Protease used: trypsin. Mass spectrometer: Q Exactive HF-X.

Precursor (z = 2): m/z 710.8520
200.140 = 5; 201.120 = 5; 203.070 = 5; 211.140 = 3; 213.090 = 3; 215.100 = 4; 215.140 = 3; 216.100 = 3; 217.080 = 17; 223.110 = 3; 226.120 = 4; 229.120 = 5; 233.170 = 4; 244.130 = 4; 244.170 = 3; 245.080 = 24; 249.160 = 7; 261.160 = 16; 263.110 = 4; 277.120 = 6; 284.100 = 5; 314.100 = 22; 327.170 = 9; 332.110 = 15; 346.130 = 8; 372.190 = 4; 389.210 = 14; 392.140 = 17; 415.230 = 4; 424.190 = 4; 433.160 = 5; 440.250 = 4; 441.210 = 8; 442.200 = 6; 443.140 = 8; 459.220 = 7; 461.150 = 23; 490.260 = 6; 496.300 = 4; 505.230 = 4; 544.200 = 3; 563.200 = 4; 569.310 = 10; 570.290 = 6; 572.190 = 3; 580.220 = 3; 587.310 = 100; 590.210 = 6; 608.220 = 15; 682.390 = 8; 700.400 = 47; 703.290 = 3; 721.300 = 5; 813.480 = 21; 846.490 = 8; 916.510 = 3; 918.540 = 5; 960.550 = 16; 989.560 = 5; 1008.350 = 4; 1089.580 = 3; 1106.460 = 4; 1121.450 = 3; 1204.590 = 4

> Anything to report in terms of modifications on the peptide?
No, none to report.

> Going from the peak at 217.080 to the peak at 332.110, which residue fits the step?
The gap amounts to 115.030; the matching residue is aspartate (D) at residue mass 115.027.

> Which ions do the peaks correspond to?
y2 +NK (261.160); y4 +GA (389.210); y5 +T (490.260); y6 +P (587.310); y7 +L (700.400); y8 +I (813.480); y9 +F (960.550); y10 +E (1089.580); b2 +DT (217.080); b3 +D (332.110); b4 +E (461.150); b5 +F (608.220); b6 +I (721.300); y2-NH3 (244.130); y4-NH3 (372.190); y6-H2O (569.310); y6-NH3 (570.290); y7-H2O (682.390); b3-H2O (314.100); b4-H2O (443.140); b5-H2O (590.210); b6-H2O (703.290); a5 (580.220); int PTGAN (441.210); int DEFI (505.230)

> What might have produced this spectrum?
1. DTDEFILPTGANK, very strong

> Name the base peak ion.
The annotation at m/z 587.310 is y6, which stands for the last 6 residues (PTGANK), charge 1+.

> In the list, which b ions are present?
b2, b3, b4, b5 and b6.

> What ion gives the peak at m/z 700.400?
m/z 700.400 is assigned as y7, that is, the last 7 residues (LPTGANK), charge 1+.